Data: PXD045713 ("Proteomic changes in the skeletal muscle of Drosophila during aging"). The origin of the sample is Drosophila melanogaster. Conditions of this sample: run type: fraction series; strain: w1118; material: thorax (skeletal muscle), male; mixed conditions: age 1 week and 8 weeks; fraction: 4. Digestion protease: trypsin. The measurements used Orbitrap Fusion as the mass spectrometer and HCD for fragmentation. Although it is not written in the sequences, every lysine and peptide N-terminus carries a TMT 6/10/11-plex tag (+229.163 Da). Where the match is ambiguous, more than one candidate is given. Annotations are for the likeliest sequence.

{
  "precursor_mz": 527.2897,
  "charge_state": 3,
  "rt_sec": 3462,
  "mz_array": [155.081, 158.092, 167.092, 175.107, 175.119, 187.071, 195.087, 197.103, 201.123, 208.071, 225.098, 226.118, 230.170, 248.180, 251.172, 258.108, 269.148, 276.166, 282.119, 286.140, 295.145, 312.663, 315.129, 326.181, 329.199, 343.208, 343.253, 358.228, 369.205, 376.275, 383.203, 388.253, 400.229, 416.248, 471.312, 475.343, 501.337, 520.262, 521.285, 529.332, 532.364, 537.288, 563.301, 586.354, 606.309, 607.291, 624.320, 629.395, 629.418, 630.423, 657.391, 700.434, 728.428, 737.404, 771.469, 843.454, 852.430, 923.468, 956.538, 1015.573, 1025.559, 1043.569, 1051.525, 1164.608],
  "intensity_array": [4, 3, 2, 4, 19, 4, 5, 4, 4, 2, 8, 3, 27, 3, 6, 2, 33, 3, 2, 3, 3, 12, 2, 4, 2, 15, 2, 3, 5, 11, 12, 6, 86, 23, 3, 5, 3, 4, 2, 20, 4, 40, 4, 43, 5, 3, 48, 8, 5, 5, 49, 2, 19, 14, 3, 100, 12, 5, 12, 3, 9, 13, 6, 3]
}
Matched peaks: y1 175.119, y3 343.208, y4 400.229, y5 537.288, y5++ 269.148, y6 624.320, y6++ 312.663, y7 737.404, y7++ 369.205, y8 852.430, y9 923.468, y11 1051.525, y12 1164.608, b1 416.248, b2 529.332, b3 586.354, b4 657.391, b5 728.428, b6 843.454, b7 956.538, b8 1043.569, y1-NH3 158.092, y3-NH3 326.181, y4-NH3 383.203, y5-NH3 520.262, y6-H2O 606.309, y6-NH3 607.291, b8-H2O 1025.559, a1 388.253, a2 501.337, a4 629.395, a5 700.434, a8 1015.573, p-H2O+++ 521.285, int GP 155.081, int HG-CO 167.092, int AD 187.071, int HG 195.087, int SH-CO 197.103, int LS 201.123, int SH 225.098, int GPA 226.118, int AAD 258.108, int SHG 282.119, int GAAD 315.129, intact tag 230.170
Top hit: WLGAADLSHGPAR
Est. probability: 0.99
Formula: C68[13C]4H111N20[15N]O19
Calculated mass: 1578.8470 Da
Precursor error: +0.2 ppm
Bond coverage: 11 of 12
Taxon: Drosophila melanogaster
Order not shown by the fragments: P11-A12